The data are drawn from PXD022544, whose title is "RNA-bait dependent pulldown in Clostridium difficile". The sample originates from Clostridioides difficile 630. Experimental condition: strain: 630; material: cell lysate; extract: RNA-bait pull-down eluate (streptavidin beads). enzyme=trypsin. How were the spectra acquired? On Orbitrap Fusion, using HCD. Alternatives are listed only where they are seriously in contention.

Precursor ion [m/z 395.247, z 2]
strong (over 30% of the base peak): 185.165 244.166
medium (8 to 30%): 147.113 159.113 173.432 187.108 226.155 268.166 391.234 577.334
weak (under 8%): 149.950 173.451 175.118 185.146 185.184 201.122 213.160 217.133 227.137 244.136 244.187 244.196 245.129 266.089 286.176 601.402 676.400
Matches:
* IVSVFPK (very high, 98%)
PTMs: none | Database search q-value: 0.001 | Protein match: Ornithine cyclodeaminase (CD630_05440, Q188Y6) | Residues: 68-74 | Protein's organism: Clostridioides difficile | Neutral mass: 788.479 Da | Residues the ladder does not order: S3-V4
Fragment annotation: {"y(2)": 244.17, "a(2)": 185.17, "y(3)": 391.23, "y(2)-H2O": 226.16, "y(5)": 577.33, "y(1)": 147.11, "internal-VS-CO": 159.11, "internal-VS": 187.11, "internal-VSV-H2O": 268.17, "y(6)": 676.40, "b(2)": 213.16, "internal-FP": 245.13, "internal-FP-CO": 217.13, "y(2)-NH3": 227.14, "internal-VSV": 286.18}